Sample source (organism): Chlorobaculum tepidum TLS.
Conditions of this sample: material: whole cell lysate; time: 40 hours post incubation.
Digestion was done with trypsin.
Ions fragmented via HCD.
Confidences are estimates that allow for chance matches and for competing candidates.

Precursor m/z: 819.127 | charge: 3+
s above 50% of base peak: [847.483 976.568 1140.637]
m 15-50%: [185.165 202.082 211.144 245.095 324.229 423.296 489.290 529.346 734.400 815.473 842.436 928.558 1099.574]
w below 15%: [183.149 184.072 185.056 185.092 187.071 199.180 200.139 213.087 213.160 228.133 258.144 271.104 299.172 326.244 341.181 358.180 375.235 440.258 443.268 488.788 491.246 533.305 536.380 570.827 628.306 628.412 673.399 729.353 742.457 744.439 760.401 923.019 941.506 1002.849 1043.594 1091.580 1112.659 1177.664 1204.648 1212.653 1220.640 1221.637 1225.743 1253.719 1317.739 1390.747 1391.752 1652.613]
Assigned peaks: y5 at 529.346, y6 +V at 628.412, y7 +N at 742.457, y8²⁺ +H at 440.258, y9 +P at 976.568, y9²⁺ at 488.788, y11 +ED at 1220.640, y13 +GL at 1390.747, b2 +NS at 202.082, b2-H2O at 184.072, b2-NH3 at 185.056, b3-H2O at 271.104, int VGA at 228.133, int LQG at 299.172, int PLL at 324.229, int LLV at 326.244, int PLLV at 423.296, int PLLVI at 536.380, y11 isotope at 1221.637, y13 isotope at 1391.752
Top hit: NSSPLLVILQGLEDPHNVGAIIR (fairly high, 90%)
Modified residues: none; Matched intensity: 29%; Backbone bonds with an ion: 8 of 22; Protein: SpoU rRNA methylase family protein (CT1627, Q8KC03); Location: 105-127
Looks chimeric with: RVSPFFIPM[Oxidation]LIPDIAAGQISIR (3+), giving y3 at 375.235, y6 at 673.399, b6 at 734.400, y7 at 744.439, y8 at 815.473, b7 at 847.483, y9 at 928.558, y11 at 1140.637, b10 at 1204.648, y12 at 1253.719, b11 at 1317.739